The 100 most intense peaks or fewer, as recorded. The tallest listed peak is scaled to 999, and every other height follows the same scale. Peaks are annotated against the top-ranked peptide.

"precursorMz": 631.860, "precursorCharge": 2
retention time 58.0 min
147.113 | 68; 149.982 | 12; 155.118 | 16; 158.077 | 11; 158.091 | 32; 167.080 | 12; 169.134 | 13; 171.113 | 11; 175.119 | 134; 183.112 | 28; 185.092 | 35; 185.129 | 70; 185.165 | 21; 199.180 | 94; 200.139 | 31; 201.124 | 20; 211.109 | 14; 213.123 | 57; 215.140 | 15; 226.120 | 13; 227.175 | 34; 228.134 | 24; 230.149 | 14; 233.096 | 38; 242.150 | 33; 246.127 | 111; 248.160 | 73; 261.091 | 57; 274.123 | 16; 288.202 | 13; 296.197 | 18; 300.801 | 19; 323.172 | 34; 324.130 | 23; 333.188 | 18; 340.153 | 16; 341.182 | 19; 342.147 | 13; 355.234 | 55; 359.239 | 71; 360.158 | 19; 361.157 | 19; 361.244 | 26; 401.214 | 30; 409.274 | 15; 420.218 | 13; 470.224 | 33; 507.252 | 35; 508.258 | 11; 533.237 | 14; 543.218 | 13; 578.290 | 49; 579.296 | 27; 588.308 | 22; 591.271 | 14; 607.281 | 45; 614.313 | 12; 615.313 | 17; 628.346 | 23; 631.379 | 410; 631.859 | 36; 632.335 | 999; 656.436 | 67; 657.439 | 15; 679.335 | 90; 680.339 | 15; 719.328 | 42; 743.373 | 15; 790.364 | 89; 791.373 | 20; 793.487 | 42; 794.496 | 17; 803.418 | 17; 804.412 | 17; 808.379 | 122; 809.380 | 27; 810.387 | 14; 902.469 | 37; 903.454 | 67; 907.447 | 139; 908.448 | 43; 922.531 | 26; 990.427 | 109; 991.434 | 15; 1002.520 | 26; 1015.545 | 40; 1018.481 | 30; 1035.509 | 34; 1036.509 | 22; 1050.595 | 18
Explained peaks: 147.113: y1 +K; 248.160: y2 +T; 361.244: y3 +L; 656.436: y6 +PVV; 793.487: y7 +H; 922.531: y8 +E; 1050.595: y9 +Q; 213.123: b2 +(+26.02)-VS; 341.182: b3 +Q; 470.224: b4 +E; 607.281: b5 +H; 902.469: b8 +PVV; 1015.545: b9 +L; 230.149: y2-18; 323.172: b3-18; 185.129: a2; 631.859: precursor^2; 296.197: int PVV; 657.439: y6+i; 794.496: y7+i
Leading candidate: (+26.02)-VSQEHPVVLTK [85%]
Calculated mass: 1261.7030 Da; Share of listed intensity explained: 17%; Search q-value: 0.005; Protein: Carbamoyl-phosphate synthase [ammonia], mitochondrial (Cps1, P07756); Position in protein: 1158-1168; Organism: Rattus norvegicus; Observed mass: 1261.705 Da

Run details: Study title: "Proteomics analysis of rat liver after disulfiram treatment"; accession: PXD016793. Sample organism: Rattus norvegicus. Sample conditions: strain: Sprague-Dawley; material: liver; treatment: disulfiram; dose: 100 mg/kg body weight; medium: standard diet; time: 12 weeks. Proteins were cut into peptides with trypsin. The instrument was Q Exactive, and the fragmentation method was HCD.